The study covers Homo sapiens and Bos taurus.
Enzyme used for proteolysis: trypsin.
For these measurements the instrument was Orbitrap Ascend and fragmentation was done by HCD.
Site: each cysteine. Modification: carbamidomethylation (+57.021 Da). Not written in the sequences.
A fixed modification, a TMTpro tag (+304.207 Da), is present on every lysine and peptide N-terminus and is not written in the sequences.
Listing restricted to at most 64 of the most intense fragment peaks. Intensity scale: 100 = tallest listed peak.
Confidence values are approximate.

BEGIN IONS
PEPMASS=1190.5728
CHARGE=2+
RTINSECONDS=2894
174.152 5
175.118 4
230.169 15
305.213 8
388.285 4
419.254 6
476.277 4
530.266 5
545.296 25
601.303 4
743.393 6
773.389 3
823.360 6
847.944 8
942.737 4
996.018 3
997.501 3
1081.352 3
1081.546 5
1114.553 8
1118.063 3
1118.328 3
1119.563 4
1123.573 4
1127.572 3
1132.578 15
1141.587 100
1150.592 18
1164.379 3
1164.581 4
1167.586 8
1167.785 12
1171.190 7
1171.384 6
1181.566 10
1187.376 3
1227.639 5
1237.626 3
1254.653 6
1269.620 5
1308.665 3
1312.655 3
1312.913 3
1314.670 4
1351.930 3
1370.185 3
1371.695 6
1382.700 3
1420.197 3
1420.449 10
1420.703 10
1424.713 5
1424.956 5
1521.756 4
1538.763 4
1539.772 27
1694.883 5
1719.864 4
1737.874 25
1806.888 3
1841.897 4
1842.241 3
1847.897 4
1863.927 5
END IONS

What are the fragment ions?
175.118 y(1)+, 530.266 y(6)+, 601.303 y(7)+, 773.389 y(9)+, 1114.553 y(14)+, 1227.639 y(15)+, 1314.670 y(16)+, 1371.695 y(17)+, 1539.772 y(19)+, 1737.874 y(21)+, 419.254 b(1)+, 476.277 b(2)+, 1424.713 y(18)-H2O+, 1521.756 y(19)-H2O+, 1719.864 y(21)-H2O+, 1806.888 y(22)-H3PO4+, 1863.927 y(23)-H3PO4+, 545.296 b(3)-H3PO4+, 743.393 b(5)-H3PO4+, 823.360 b(5)-H2O+, 1141.587 precursor-H3PO4++, 1181.566 precursor-H2O++, 305.213 intact tag

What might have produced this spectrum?
NGS[Phospho]PTPAGSLGGGAVATAGGPGSR
Match probability: 99%

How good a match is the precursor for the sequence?
We calculate m/z 1190.5825, so the error is -8.2 ppm.

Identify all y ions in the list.
y1, y6, y7, y9, y14, y15, y16, y17, y19 and y21.

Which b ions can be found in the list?
b1 and b2.